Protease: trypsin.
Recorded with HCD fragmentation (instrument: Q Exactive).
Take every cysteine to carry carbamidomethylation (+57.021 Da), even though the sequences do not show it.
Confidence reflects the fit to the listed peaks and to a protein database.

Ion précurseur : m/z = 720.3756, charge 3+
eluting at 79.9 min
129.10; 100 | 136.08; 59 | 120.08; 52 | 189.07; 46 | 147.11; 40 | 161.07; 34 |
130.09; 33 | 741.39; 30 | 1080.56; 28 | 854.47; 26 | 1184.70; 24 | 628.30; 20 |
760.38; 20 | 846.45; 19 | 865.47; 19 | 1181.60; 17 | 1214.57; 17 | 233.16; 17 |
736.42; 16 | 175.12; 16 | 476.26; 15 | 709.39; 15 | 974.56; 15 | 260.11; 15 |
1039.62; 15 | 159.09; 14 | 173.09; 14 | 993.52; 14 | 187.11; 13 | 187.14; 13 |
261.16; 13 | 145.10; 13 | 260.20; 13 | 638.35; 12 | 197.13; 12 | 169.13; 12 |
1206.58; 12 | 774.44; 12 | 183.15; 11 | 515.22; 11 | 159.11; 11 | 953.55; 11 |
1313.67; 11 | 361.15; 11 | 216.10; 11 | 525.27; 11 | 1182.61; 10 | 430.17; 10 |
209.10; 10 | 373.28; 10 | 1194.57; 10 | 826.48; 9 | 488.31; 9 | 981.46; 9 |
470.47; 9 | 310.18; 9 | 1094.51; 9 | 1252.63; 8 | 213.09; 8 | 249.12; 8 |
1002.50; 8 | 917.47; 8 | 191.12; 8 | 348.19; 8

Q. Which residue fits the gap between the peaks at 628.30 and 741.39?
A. The two peaks differ by 113.09; this matches leucine or isoleucine (L/I), residue mass 113.08.

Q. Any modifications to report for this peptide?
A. Nope.

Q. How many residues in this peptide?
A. Length: 20 residues.

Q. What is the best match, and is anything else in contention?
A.
#1 NREDILLVSDSAHALGASYK, probability 99%

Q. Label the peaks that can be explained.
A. 129.10 (y1-H2O), 130.09 (y1-NH3), 136.08 (immonium Y), 147.11 (y1), 216.10 (internal GAS), 310.18 (y2), 515.22 (b4), 525.27 (y5), 628.30 (b5), 638.35 (y6), 709.39 (y7), 741.39 (b6), 826.48 (a7), 846.45 (y8), 854.47 (b7), 917.47 (y9), 953.55 (b8), 1206.58 (y12), 1313.67 (b12)